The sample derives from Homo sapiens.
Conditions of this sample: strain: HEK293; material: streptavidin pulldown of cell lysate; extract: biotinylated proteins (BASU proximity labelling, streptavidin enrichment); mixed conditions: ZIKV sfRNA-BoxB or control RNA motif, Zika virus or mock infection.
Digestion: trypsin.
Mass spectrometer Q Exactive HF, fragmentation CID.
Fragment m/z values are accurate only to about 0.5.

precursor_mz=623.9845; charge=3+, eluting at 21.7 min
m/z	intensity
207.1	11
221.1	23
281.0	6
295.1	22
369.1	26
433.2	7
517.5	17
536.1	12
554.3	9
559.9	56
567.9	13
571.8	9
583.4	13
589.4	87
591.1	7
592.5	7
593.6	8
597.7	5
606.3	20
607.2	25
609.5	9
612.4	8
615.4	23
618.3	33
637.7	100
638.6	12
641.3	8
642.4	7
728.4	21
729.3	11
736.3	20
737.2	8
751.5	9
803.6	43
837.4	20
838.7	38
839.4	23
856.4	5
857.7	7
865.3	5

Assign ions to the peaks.
y3 369.1 | y8++ 433.2 | y10++ 517.5 | y5 554.3 | y11++ 567.9 | b8++ 571.8 | b9-H2O++ 606.3 | b3 607.2 | b9++ 615.4 | p-H2O+++ 618.3 | y6 641.3 | y7 728.4 | y7 isotope 729.3 | b4 736.3 | b4 isotope 737.2 | b12++ 751.5 | b5 837.4 | b14-H2O++ 839.4 | y8 865.3

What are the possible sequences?
[TMTpro]-SSQETPAHSSGQPPR [99%]

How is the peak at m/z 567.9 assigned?
It is y11++ at m/z 567.9: the last 11 residues (TPAHSSGQPPR), charge 2+.

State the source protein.
SWI/SNF-related matrix-associated actin-dependent regulator of chromatin subfamily A-like protein 1 (SMARCAL1, Q9NZC9), residues 172 to 186.

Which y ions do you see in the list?
y3, y5, y6, y7, y8, y10 and y11.